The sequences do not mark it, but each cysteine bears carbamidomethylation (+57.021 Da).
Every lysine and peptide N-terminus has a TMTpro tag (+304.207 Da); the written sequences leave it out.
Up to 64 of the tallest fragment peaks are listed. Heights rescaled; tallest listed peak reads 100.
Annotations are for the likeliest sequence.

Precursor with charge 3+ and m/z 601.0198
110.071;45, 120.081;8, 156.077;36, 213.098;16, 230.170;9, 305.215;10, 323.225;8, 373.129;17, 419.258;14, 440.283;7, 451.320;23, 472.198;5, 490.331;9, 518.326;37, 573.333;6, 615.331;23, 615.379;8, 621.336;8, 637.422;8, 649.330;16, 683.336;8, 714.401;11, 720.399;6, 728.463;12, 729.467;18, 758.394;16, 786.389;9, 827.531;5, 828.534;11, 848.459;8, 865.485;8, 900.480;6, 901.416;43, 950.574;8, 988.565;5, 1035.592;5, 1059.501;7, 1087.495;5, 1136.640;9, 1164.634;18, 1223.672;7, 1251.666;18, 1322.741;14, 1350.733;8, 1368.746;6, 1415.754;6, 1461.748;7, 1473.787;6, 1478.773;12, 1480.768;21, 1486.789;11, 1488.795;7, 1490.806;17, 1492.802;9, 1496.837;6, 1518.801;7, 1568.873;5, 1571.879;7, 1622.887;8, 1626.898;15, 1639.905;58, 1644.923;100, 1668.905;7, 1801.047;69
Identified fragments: 451.320 [y1], 637.422 [y3], 865.485 [b4], 1035.592 [b6], 1164.634 [b7], 1251.666 [b8], 1350.733 [b9], 573.333 [b2-17], 720.399 [b3-17], 848.459 [b4-17], 1136.640 [a7], 1223.672 [a8], 1322.741 [a9], 1801.047 [precursor], 120.081 [imm(F)], 305.215 [whole tag]
Interpretation: REFQLGESVK (confidence 0.90)
Calculated monoisotopic mass: 1800.0391 Da; Mass error: -0.8 ppm; Intensity explained: 23%; Bonds covered: 5 of 9; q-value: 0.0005; From protein: Guanine nucleotide-binding protein subunit alpha-13 (Gna13, Q6Q7Y5); Residues: 166-175

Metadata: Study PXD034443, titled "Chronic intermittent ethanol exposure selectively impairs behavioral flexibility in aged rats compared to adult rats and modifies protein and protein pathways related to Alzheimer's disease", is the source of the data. The specimen is from Rattus norvegicus. Conditions of this sample: material: hippocampus; time: young adult (8 weeks old at start); tmt mix: ethanol gavage and water gavage rats; fraction: 4. The protease here was trypsin. Recorded on Q Exactive HF.